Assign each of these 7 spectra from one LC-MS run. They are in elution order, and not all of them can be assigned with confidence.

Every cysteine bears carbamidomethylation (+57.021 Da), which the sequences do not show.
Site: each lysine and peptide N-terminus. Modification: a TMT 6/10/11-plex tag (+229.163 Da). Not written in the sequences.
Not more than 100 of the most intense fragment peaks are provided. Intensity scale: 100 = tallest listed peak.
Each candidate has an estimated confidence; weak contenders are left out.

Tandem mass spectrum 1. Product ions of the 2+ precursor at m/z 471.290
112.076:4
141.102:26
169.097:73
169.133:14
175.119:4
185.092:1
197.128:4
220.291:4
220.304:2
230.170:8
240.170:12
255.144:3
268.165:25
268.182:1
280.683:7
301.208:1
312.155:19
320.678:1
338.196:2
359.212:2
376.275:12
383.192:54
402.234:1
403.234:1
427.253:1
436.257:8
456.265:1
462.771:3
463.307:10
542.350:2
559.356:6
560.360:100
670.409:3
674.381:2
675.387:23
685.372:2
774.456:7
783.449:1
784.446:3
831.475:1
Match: ALAGQPR
Est. probability: 0.65
Alternative assignments: something else, 0.35
Annotated peaks:
tag ion: 230.170
y1: 175.119
y2-NH3: 255.144
precursor-NH3(2+): 462.771
b5: 670.409
b4: 542.350
b1: 301.208

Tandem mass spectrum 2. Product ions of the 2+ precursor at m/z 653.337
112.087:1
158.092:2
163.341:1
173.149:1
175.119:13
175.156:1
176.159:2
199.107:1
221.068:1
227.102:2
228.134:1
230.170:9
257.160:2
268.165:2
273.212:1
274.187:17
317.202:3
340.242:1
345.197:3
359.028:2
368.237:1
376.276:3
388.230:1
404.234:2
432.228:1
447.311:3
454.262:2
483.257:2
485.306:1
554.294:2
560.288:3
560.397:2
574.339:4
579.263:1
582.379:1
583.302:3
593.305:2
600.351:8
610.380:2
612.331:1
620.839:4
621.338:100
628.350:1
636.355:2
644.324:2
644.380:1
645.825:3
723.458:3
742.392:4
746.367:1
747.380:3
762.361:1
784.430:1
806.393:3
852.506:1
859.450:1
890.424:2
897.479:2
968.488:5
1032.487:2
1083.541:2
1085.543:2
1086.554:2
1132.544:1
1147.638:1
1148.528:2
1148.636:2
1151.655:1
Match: no reliable match
Part of the spectrum fits: SHEYLAK (2+, m/z 653.38): y1 376.276, y2 447.311, b2 454.262, y3 560.397, b3 583.302, y4 723.458, b4 746.367, y5 852.506, b5 859.450

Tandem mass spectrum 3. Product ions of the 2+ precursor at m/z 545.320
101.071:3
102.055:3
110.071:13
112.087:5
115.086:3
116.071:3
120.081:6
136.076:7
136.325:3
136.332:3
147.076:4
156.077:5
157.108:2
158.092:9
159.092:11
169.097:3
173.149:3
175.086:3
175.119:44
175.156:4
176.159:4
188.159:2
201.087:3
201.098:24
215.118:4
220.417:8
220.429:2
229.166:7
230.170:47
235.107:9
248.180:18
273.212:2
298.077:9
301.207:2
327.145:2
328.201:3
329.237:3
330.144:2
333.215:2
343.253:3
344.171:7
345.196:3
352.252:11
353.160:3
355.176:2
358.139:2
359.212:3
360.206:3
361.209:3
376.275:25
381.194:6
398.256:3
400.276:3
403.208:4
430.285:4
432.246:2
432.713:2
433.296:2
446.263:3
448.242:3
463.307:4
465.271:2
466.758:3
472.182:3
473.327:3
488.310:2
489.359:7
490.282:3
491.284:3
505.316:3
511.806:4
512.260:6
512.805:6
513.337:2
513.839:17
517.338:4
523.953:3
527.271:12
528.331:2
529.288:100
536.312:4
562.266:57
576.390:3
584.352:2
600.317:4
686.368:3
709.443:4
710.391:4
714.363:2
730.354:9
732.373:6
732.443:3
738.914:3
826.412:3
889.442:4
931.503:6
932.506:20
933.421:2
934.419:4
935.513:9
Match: no reliable match

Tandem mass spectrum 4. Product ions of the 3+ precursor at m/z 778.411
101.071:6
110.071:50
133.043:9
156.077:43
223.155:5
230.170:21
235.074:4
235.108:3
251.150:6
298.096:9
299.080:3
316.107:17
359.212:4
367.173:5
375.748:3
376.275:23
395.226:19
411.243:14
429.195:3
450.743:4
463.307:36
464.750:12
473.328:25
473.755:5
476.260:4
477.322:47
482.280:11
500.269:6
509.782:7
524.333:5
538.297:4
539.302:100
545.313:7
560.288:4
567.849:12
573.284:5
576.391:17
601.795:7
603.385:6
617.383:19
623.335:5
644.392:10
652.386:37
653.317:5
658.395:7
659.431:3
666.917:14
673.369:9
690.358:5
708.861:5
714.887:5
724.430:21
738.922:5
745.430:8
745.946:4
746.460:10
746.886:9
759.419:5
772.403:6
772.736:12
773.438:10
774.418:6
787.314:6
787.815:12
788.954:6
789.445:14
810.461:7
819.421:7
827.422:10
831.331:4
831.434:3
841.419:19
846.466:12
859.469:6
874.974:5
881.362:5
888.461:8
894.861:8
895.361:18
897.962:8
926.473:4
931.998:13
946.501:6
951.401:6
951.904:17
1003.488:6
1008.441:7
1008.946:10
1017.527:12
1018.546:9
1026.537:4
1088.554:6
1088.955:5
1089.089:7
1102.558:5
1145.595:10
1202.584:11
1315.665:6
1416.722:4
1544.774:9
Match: not identified

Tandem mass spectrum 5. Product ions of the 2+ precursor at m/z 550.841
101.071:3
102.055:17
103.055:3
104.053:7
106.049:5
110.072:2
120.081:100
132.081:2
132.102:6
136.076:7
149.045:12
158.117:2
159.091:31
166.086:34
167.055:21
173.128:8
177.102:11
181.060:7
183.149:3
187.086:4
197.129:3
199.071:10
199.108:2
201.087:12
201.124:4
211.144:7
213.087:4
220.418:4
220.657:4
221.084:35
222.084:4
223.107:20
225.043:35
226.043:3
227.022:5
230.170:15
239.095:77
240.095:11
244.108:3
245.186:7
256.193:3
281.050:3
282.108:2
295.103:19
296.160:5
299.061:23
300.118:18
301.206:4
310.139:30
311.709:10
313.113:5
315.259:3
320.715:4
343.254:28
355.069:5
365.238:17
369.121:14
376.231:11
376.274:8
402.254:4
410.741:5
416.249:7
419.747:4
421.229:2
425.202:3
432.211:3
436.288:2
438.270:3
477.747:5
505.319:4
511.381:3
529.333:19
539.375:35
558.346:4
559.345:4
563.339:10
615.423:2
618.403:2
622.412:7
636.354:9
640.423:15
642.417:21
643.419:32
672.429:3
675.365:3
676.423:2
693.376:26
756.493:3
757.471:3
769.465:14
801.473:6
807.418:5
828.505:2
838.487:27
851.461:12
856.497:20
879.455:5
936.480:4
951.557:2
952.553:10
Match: IPVTESLL
Est. probability: 0.90
Alternative assignments: -
Share of listed intensity explained: 18%
Residues the ladder does not order: P2-V3
Annotated peaks:
b3: 539.375
b1: 343.254
b6-H2O: 838.487
b6: 856.497
Imm-E: 102.055
tag ion: 230.170
b4: 640.423
b5: 769.465
y2: 245.186
b4-H2O: 622.412
y1: 132.102
a1: 315.259
a3: 511.381
a6: 828.505
Probably mixed in: ATFSGWGF (2+, m/z 551.28): y1 166.086, y2 223.107, b2 402.254, b4 636.354, b5 693.376, b6 879.455, b7 936.480

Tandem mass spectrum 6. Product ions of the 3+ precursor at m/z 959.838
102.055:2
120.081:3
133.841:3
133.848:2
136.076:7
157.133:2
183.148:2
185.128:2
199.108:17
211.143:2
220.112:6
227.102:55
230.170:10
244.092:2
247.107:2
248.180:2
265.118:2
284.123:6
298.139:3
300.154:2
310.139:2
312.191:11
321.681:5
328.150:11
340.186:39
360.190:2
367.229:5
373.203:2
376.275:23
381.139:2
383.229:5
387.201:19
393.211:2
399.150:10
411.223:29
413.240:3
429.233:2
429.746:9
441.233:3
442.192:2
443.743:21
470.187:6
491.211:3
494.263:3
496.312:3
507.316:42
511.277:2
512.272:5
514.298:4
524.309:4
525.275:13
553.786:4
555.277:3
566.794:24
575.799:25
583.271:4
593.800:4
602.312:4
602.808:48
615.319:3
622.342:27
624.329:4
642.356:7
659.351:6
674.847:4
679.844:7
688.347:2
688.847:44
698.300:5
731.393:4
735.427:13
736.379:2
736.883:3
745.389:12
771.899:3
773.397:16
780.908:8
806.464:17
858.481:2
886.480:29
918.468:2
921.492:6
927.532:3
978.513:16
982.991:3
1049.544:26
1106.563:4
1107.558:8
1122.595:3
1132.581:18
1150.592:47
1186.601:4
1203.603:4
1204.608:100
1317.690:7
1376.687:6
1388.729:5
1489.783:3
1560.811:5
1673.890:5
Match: no confident match

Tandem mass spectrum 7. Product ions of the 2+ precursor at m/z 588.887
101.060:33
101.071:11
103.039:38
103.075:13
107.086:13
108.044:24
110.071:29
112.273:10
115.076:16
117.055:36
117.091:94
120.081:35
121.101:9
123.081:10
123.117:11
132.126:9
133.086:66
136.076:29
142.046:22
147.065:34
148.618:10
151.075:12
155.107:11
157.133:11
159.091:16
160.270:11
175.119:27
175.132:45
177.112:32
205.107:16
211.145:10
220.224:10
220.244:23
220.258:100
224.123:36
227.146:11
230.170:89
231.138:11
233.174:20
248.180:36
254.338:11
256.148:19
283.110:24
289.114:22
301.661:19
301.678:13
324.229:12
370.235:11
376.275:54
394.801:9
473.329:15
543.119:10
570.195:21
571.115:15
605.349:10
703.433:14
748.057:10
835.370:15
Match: no reliable match

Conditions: organism=Oceanidesulfovibrio marinus. Experimental condition: run type: fraction series; strain: CS1; material: cells. Enzyme: trypsin. Instrument: Q Exactive Plus, HCD.